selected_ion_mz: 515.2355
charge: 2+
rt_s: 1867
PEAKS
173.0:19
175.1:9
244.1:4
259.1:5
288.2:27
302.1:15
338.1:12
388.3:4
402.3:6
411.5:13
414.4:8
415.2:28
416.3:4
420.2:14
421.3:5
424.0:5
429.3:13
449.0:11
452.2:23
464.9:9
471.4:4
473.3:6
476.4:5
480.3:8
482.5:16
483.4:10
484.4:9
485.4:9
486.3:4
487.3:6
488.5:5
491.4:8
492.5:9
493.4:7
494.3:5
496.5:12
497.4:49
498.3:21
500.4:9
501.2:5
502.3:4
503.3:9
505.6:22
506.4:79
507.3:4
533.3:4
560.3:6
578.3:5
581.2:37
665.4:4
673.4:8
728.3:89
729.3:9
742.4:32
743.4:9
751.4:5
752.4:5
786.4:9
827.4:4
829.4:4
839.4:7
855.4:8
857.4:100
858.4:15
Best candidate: TAEFENYR
Estimated confidence: very high
Modifications: none
Molecular formula: C45H64N12O16
Theoretical neutral mass: 1028.4563 Da
Intensity explained: 51%
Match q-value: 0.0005
Residues whose order the peaks leave open: none
Ion assignments: 175.1 = y1; 338.1 = y2; 452.2 = y3; 581.2 = y4; 728.3 = y5; 857.4 = y6; 429.3 = y6^2; 464.9 = y7^2; 173.0 = b2; 302.1 = b3; 449.0 = b4; 578.3 = b5; 855.4 = b7; 839.4 = y6-18; 560.3 = b5-18; 506.4 = precursor-18^2; 729.3 = y5 iso1; 858.4 = y6 iso1

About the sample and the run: Proteins were proteolysed with trypsin. Recorded with CID fragmentation (instrument: LTQ Orbitrap Velos). Low-resolution MS/MS; allow 0.5 m/z on fragment masses.